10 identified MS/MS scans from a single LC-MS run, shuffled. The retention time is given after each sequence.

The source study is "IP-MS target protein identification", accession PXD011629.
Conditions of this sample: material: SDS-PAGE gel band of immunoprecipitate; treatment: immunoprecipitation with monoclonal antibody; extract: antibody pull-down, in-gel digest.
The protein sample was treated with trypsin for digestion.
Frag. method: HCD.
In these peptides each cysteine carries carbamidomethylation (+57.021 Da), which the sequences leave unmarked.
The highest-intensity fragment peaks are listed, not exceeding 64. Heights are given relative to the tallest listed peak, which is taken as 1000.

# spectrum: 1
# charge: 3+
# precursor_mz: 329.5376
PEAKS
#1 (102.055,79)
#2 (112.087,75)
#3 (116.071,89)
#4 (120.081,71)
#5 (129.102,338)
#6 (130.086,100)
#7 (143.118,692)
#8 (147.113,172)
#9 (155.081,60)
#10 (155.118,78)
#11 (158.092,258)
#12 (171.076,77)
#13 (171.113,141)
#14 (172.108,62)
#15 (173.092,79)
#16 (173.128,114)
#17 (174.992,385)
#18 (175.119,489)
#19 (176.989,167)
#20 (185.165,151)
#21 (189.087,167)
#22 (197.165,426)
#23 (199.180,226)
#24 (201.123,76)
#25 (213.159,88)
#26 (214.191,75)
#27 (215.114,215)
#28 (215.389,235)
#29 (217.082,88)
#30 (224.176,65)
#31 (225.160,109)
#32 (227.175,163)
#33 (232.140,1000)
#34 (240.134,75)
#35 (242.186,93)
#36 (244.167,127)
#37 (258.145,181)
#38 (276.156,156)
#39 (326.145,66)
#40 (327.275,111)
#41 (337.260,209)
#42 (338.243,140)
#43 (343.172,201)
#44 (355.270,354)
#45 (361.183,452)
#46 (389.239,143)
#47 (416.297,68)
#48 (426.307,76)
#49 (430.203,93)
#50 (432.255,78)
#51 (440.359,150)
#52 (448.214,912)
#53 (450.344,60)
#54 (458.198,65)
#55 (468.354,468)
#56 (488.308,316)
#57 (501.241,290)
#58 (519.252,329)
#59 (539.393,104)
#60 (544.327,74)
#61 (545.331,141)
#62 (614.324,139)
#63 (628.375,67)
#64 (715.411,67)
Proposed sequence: KLLLASEGR - 99%
Fragment annotation:
ion	m/z
y1+	175.119
y2+	232.140
y3+	361.183
y4+	448.214
y5+	519.252
b2+	242.186
b3+	355.270
b4+	468.354
b5+	539.393
y1-NH3+	158.092
y2-NH3+	215.114
y3-H2O+	343.172
y4-H2O+	430.203
y5-H2O+	501.241
y6-H2O+	614.324
b2-H2O+	224.176
b2-NH3+	225.160
b3-H2O+	337.260
b3-NH3+	338.243
b4-H2O+	450.344
a2+	214.191
a3+	327.275
a4+	440.359
internal SE-CO	189.087
internal LL-CO	199.180
internal SE	217.082
internal LL	227.175
E immonium	102.055
R-NH3 immonium	112.087
RT: 28.3 min

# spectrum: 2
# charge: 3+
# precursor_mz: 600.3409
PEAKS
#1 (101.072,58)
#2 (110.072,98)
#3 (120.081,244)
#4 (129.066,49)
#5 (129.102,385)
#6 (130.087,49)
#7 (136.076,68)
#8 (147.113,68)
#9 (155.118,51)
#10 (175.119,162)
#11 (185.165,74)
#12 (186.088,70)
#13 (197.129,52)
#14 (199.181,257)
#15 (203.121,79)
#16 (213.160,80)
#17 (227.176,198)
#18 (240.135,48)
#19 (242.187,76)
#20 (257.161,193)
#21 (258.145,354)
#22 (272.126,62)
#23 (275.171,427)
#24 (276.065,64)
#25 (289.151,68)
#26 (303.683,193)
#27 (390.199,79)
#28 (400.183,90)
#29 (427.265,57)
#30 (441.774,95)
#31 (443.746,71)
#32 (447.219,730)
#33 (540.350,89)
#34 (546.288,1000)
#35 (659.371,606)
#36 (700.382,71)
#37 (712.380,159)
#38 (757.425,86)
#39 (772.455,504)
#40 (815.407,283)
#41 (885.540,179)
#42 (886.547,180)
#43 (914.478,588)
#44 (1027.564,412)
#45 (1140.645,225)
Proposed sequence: LKGQLCDVLLIVGDQK - 99%
Fragment annotation:
ion	m/z
y1+	147.113
y2+	275.171
y3+	390.199
y4+	447.219
y5+	546.288
y6+	659.371
y7+	772.455
y8+	885.540
b2+	242.187
b4+	427.265
b5+	540.350
b6+	700.382
b7+	815.407
b8+	914.478
b9+	1027.564
b10+	1140.645
y1-H2O+	129.102
y1-NH3+	130.087
y2-H2O+	257.161
y2-NH3+	258.145
internal VL-CO	185.165
internal GQ	186.088
internal LL-CO	199.181
internal VL	213.160
internal LL	227.176
internal VGD	272.126
internal CD	276.065
internal VGDQ	400.183
Q immonium	101.072
y8+ isotope	886.547
RT: 55.3 min

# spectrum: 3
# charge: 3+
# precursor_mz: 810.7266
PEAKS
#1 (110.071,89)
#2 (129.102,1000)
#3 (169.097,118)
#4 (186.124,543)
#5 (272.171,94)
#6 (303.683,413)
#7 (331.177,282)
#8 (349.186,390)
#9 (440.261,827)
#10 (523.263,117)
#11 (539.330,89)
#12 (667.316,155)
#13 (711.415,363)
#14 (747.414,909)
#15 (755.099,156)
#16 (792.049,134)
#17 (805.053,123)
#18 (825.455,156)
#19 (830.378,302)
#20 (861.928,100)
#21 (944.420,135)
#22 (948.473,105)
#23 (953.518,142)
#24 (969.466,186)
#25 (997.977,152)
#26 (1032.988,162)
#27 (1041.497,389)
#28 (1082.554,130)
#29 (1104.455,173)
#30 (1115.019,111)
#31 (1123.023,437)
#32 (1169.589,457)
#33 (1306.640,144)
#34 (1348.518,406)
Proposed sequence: GKYSGSEAGSLSHSEQNATVPAPR - 99%
Fragment annotation:
ion	m/z
y2+	272.171
y4+	440.261
y5+	539.330
y7+	711.415
y8+	825.455
y9+	953.518
y10+	1082.554
y11+	1169.589
y12+	1306.640
y19++	969.466
y20++	997.977
y21++	1041.497
y22++	1123.023
b2+	186.124
b3+	349.186
y21-NH3++	1032.988
b2-NH3+	169.097
b3-H2O+	331.177
parent-NH3+++	805.053
H immonium	110.071
Likely co-fragmented peptide: ICDECNYGSYQGR (2+), giving y4+ 523.263, y6+ 667.316, y7+ 830.378, y8+ 944.420, y9+ 1104.455, y11+ 1348.518
RT: 26.0 min

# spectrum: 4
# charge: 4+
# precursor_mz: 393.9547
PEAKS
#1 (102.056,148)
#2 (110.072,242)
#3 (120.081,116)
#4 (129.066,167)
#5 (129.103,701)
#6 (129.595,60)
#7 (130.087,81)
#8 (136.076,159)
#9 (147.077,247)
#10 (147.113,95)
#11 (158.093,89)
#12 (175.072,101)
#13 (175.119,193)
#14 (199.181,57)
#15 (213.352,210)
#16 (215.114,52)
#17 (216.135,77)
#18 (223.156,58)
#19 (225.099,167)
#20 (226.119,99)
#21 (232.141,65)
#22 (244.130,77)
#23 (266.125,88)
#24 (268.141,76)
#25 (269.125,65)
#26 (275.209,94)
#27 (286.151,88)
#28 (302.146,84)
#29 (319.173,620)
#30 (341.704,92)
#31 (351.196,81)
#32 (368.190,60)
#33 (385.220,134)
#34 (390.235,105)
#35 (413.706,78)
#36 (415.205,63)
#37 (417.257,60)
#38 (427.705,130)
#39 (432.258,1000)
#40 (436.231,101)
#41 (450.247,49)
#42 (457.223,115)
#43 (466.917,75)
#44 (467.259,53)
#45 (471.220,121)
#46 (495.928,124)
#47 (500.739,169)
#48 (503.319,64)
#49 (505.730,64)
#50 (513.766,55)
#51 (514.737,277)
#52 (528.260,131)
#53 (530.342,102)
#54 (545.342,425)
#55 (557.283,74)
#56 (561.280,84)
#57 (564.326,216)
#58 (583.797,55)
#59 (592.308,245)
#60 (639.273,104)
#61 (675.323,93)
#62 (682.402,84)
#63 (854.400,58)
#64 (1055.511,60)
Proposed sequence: SSSKKDEEHILSGR - 99%
Fragment annotation:
ion	m/z
y1+	175.119
y2+	232.141
y3+	319.173
y4+	432.258
y5+	545.342
y6+	682.402
y6++	341.704
y9+	1055.511
y9++	528.260
y10++	592.308
y12+++	466.917
y13+++	495.928
b2+	175.072
b9++	514.737
y1-NH3+	158.093
y2-NH3+	215.114
y3-NH3+	302.146
y10-NH3++	583.797
b9-H2O++	505.730
a2+	147.077
internal SK	216.135
internal KD	244.130
E immonium	102.056
H immonium	110.072
RT: 21.6 min

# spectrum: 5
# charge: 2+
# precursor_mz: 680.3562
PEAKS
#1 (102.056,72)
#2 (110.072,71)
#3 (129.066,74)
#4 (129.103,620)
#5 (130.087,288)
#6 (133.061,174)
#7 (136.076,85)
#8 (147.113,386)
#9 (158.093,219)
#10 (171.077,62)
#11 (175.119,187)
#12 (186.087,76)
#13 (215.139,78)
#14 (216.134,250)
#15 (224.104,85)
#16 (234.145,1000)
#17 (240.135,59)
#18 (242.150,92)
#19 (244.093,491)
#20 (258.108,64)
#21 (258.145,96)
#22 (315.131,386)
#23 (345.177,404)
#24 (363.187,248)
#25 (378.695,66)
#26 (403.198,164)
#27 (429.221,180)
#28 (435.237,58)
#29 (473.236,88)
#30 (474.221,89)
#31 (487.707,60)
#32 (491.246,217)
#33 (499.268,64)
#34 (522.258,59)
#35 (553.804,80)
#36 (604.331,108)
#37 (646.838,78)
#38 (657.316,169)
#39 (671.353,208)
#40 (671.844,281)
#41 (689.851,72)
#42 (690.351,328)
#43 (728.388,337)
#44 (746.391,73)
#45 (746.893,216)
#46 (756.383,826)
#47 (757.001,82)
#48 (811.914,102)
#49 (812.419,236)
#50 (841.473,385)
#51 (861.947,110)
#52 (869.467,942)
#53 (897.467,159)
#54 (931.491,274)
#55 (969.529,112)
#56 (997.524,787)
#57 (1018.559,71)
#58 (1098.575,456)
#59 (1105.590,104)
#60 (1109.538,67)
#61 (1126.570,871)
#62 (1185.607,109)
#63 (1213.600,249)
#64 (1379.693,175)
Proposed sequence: NASRPMVIQESK - 99%
Fragment annotation:
ion	m/z
y1+	147.113
y2+	234.145
y3+	363.187
y4+	491.246
y5+	604.331
y8+	931.491
b2+	186.087
b4+	429.221
b6+	657.316
b7+	756.383
b7++	378.695
b8+	869.467
b8++	435.237
b9+	997.524
b9++	499.268
b10+	1126.570
b11+	1213.600
y1-H2O+	129.103
y1-NH3+	130.087
y2-H2O+	216.134
y3-H2O+	345.177
y4-H2O+	473.236
y4-NH3+	474.221
b10-NH3+	1109.538
a2+	158.093
a7+	728.388
a8+	841.473
a9+	969.529
a10+	1098.575
a11+	1185.607
parent-H2O++	671.353
parent-NH3++	671.844
internal IQ	242.150
internal QE	258.108
E immonium	102.056
RT: 24.4 min

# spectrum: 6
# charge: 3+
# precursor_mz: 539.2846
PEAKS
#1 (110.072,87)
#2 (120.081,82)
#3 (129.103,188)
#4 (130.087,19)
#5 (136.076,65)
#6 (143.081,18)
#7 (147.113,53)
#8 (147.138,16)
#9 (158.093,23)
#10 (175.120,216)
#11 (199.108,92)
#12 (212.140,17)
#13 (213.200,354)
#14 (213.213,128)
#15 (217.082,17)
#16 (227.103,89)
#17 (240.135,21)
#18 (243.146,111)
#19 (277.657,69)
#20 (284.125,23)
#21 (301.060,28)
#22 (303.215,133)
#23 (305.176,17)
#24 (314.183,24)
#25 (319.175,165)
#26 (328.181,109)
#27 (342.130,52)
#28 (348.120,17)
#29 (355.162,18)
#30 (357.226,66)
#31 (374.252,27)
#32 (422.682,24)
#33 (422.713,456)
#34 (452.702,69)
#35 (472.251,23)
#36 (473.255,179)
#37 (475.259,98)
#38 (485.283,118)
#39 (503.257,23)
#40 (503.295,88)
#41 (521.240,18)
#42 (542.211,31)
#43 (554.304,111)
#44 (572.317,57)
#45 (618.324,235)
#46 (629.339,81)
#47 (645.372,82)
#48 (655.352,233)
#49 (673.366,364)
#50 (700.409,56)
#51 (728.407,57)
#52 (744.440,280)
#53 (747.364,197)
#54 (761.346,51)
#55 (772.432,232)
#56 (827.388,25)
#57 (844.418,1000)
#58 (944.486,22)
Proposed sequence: RTVQSTVPEDAEKR - 99%
Fragment annotation:
ion	m/z
y1+	175.120
y2+	303.215
y4+	503.295
y5+	618.324
y6+	747.364
y7+	844.418
y7++	422.713
y8++	472.251
b3+	357.226
b4+	485.283
b4++	243.146
b5+	572.317
b6+	673.366
b7+	772.432
y1-NH3+	158.093
y7-NH3+	827.388
b5-H2O+	554.304
b5-H2O++	277.657
b6-H2O+	655.352
b6-H2O++	328.181
a6+	645.372
a7+	744.440
internal PE-CO	199.108
internal PE	227.103
internal PED	342.130
internal PEDAE	542.211
RT: 21.5 min

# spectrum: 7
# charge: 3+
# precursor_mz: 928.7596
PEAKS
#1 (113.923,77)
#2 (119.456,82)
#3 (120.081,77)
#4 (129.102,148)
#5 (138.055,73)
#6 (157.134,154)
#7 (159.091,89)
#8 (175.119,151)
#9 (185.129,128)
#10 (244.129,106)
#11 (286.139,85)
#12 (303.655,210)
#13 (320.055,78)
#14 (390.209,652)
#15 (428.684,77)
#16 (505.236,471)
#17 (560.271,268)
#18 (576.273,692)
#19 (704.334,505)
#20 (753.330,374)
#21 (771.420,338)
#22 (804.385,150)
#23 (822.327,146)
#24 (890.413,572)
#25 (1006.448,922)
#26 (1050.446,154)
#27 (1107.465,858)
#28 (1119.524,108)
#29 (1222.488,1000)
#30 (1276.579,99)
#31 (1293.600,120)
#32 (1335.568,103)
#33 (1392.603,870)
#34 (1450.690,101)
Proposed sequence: AIDKNFDSDISSVGIDGCWQADSQR - 99%
Fragment annotation:
ion	m/z
y1+	175.119
y3+	390.209
y4+	505.236
y5+	576.273
y6+	704.334
y7+	890.413
y8+	1050.446
y9+	1107.465
y10+	1222.488
y11+	1335.568
y12+	1392.603
b2+	185.129
b7+	804.385
b9+	1006.448
b10+	1119.524
b10++	560.271
b12+	1293.600
b12-NH3+	1276.579
a2+	157.134
internal DK	244.129
internal GID	286.139
F immonium	120.081
W immonium	159.091
RT: 46.7 min

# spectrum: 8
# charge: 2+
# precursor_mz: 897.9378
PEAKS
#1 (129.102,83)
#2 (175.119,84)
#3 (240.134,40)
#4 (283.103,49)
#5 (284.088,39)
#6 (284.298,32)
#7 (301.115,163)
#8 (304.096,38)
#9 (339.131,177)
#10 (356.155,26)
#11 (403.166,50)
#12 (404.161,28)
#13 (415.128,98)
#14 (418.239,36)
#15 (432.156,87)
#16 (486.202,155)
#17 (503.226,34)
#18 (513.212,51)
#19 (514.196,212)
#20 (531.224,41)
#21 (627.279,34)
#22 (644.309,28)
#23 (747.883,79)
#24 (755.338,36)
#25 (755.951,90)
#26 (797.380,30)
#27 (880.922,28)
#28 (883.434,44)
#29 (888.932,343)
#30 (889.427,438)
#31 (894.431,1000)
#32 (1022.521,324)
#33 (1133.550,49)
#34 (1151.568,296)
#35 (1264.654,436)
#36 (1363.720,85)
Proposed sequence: QGDMVLEKPYSEATAR - 99%
Fragment annotation:
ion	m/z
y1+	175.119
y4+	418.239
y7+	797.380
y8+	894.431
y9+	1022.521
y10+	1151.568
y11+	1264.654
y12+	1363.720
y13++	747.883
b3+	301.115
b4+	432.156
b5+	531.224
b6+	644.309
y10-H2O+	1133.550
b3-H2O+	283.103
b3-NH3+	284.088
b4-NH3+	415.128
b5-H2O+	513.212
b5-NH3+	514.196
b6-NH3+	627.279
b7-H2O+	755.338
b8-H2O+	883.434
a4+	404.161
a5+	503.226
parent-H2O++	888.932
parent-NH3++	889.427
internal GDM	304.096
internal GDMV	403.166
RT: 33.5 min

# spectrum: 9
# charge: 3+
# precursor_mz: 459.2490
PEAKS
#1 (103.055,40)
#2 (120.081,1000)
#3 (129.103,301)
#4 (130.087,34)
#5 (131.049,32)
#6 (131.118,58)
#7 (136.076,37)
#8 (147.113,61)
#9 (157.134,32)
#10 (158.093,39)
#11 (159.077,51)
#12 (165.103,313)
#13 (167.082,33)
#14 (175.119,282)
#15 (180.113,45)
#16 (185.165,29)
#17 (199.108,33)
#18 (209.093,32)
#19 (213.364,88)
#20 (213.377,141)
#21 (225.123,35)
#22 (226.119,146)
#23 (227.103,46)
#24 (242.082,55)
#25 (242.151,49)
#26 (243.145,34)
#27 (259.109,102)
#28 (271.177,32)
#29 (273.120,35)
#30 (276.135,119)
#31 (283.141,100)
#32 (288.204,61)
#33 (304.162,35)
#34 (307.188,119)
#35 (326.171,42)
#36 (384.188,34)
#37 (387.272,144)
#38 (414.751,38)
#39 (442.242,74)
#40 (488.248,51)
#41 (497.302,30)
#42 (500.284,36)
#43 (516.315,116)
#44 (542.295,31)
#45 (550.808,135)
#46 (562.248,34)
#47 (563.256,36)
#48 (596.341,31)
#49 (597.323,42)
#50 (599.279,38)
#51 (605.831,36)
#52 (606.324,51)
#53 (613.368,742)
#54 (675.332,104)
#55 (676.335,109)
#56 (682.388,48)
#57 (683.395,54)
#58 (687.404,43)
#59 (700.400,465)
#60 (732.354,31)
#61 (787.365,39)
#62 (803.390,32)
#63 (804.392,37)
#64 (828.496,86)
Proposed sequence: FQTGNKSPEVLR - 99%
Fragment annotation:
ion	m/z
y1+	175.119
y2+	288.204
y3+	387.272
y4+	516.315
y5+	613.368
y5++	307.188
y6+	700.400
y7+	828.496
y7++	414.751
y9++	500.284
y10++	550.808
b2+	276.135
y1-NH3+	158.093
y2-NH3+	271.177
y5-NH3+	596.341
y6-H2O+	682.388
y10-NH3++	542.295
y11-H2O++	605.831
y11-NH3++	606.324
b2-NH3+	259.109
internal TG	159.077
internal PE-CO	199.108
internal PE-H2O	209.093
internal PE	227.103
internal NK	243.145
internal TGN	273.120
internal PEV	326.171
F immonium	120.081
RT: 27.1 min

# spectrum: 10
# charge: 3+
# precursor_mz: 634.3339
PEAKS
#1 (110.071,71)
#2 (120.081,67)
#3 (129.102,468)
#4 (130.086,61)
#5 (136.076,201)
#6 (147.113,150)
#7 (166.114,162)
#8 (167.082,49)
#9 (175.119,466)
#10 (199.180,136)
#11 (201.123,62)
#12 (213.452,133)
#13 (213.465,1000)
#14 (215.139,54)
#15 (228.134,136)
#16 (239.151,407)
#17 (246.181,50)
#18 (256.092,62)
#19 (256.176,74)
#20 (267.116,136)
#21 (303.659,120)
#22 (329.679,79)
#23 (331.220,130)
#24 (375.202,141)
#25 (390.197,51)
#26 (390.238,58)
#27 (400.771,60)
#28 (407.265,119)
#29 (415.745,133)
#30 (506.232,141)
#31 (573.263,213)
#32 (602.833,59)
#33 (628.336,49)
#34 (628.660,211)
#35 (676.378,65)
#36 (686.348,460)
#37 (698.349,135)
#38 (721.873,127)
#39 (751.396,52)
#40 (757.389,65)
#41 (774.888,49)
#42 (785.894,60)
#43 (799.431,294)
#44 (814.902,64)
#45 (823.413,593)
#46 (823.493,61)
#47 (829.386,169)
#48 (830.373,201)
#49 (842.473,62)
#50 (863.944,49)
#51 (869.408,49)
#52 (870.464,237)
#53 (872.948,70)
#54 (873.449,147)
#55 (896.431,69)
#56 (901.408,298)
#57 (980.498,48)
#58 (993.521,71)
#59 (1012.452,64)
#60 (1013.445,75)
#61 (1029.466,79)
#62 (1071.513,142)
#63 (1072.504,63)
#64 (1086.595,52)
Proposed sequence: VRPSEEMLELEKERR - 99%
Fragment annotation:
ion	m/z
y1+	175.119
y2+	331.220
y2++	166.114
y6++	415.745
y12++	774.888
y13++	823.413
b2+	256.176
b6+	698.349
b7+	829.386
b9+	1071.513
b13++	785.894
b14++	863.944
y13-NH3++	814.902
b2-NH3+	239.151
b2-NH3++	120.081
parent-H2O+++	628.336
parent-NH3+++	628.660
RT: 32.3 min